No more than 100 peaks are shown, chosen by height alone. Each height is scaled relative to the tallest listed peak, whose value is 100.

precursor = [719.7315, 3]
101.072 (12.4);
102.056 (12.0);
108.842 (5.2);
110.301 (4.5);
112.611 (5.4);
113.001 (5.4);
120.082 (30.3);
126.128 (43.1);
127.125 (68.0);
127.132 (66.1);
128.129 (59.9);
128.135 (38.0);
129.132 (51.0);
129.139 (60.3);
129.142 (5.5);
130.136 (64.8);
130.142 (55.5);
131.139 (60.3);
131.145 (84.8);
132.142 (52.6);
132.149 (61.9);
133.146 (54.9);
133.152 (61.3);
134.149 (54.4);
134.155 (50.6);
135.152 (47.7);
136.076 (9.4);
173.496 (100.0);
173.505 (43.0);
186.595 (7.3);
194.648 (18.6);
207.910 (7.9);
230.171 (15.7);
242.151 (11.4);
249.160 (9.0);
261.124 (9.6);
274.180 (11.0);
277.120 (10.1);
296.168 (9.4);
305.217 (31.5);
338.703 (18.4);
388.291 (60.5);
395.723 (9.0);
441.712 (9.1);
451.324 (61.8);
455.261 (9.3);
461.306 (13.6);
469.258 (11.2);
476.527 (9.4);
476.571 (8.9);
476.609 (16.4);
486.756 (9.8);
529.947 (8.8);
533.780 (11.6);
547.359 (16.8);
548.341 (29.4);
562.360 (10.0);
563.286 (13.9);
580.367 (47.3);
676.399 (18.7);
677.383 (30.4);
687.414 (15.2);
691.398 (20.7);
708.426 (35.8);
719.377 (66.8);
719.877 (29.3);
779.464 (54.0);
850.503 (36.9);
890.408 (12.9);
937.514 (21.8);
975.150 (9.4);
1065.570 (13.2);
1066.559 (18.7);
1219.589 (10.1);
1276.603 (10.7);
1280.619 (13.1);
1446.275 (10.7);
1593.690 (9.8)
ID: NK[TMTpro]ENFELQAAQEK[TMTpro]
Match probability: 0.99
Elemental formula: C82[13C]14H155N21[15N]4O30 | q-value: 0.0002 | From protein: Ankyrin repeat domain-containing protein 17 (Ankrd17, Q99NH0) | Organism: Mus musculus | Neutral mass: 2156.173 Da | Stretches of unproven order: N1-K2, L7-Q8
Peak assignments: 101.072 = imm. Q, 102.056 = imm. E, 120.082 = imm. F, 126.128 = reporter ion, 127.125 = reporter ion, 127.132 = reporter ion, 128.129 = reporter ion, 128.135 = reporter ion, 129.132 = reporter ion, 129.139 = reporter ion, 129.142 = reporter ion, 130.136 = reporter ion, 130.142 = reporter ion, 131.139 = reporter ion, 131.145 = reporter ion, 132.142 = reporter ion, 132.149 = reporter ion, 133.146 = reporter ion, 133.152 = reporter ion, 134.149 = reporter ion, 134.155 = reporter ion, 135.152 = reporter ion, 274.180 = b2^2, 305.217 = whole tag, 338.703 = b3^2, 395.723 = b4^2, 451.324 = y1, 469.258 = b5^2, 533.780 = b6^2, 547.359 = b2, 562.360 = y2-18, 580.367 = y2, 676.399 = b3, 691.398 = y3-17, 708.426 = y3, 779.464 = y4, 850.503 = y5, 937.514 = b5, 1066.559 = b6

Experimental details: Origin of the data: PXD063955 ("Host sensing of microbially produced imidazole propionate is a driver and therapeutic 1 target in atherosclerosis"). This sample is of Mus musculus origin. Proteins were cut into peptides with trypsin. The instrument in this experiment was Orbitrap Fusion; ions were fragmented by HCD.